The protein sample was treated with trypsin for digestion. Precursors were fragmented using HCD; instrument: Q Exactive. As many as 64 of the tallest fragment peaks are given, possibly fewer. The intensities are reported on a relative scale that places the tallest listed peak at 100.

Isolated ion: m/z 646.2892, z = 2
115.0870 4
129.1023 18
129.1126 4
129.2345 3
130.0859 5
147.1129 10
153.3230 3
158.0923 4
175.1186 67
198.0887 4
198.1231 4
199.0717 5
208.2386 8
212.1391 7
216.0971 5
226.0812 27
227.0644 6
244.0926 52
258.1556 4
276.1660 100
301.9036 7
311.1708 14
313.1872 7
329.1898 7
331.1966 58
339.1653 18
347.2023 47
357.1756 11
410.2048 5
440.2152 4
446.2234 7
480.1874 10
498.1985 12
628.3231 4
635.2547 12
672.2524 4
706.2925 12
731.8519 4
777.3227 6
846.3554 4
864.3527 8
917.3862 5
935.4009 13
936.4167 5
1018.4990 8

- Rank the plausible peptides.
  ENIASAAHC[Trioxidation]ATR
Confidence: 90%
Could also be: none found

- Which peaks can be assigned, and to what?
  {"y1": 175.1186, "y2": 276.1660, "y3": 347.2023, "y4": 498.1985, "y5": 635.2547, "y6": 706.2925, "y7": 777.3227, "y8": 864.3527, "y9": 935.4009, "b2": 244.0926, "b3": 357.1756, "y1-17": 158.0923, "y2-18": 258.1556, "y3-18": 329.1898, "y4-18": 480.1874, "y8-18": 846.3554, "y9-18": 917.3862, "b2-18": 226.0812, "b2-17": 227.0644, "b3-18": 339.1653, "b4-18": 410.2048, "a2": 216.0971, "imm(R)": 129.1126}